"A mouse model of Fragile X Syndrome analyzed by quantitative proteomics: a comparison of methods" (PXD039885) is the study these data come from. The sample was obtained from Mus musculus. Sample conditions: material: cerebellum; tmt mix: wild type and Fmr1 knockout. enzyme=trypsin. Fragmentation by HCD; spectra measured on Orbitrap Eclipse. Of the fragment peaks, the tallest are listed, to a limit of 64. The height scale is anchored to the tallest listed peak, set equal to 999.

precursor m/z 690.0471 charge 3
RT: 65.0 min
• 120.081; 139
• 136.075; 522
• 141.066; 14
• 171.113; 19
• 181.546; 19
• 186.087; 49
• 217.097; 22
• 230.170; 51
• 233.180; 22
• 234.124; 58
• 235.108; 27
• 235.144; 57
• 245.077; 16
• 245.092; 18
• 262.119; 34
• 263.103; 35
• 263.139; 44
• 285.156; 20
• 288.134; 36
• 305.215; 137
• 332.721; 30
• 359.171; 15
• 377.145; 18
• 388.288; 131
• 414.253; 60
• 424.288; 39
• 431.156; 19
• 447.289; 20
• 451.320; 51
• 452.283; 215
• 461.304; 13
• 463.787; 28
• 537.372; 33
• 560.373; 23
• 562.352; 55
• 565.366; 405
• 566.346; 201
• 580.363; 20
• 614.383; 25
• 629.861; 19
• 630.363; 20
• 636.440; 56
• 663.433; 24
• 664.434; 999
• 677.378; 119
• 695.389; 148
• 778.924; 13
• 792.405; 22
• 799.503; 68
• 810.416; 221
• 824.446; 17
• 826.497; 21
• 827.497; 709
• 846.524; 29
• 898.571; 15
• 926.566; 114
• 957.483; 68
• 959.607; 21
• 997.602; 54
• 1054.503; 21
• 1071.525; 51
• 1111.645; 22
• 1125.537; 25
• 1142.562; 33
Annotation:
- y2, 566.35
- y3, 695.39
- y4, 810.42
- y5, 957.48
- y6, 1071.53
- y7, 1142.56
- b1, 452.28
- b2, 565.37
- b3, 664.43
- b4, 827.50
- b5, 926.57
- b6, 997.60
- b7, 1111.65
- y3-H2O, 677.38
- y4-H2O, 792.41
- y6-NH3, 1054.50
- y7-NH3, 1125.54
- a1, 424.29
- a2, 537.37
- a3, 636.44
- a4, 799.50
- a5, 898.57
- int VA, 171.11
- int AN, 186.09
- int NF-CO, 234.12
- int FD-CO, 235.11
- int VY-CO, 235.14
- int DE, 245.08
- int NF, 262.12
- int FD, 263.10
- int VY, 263.14
- int VAN, 285.16
- int NFD, 377.15
- int EK(+304.21), 562.35
- int FDEK(+304.21), 824.45
- immonium F, 120.08
- immonium Y, 136.08
- cleaved tag, 305.22
Possible identities:
1. (+304.21)-FLVYVANFDEK(+304.21)D, 0.99
Modified residues: a TMTpro tag on the N-terminus and a TMTpro tag on K11
Elemental formula: C85[13C]14H148N16[15N]4O27
Source protein: Rab GDP dissociation inhibitor beta (Gdi2, Q61598)
Residues: 143-154
Organism: Mus musculus
Specificity: one end was not made by the enzyme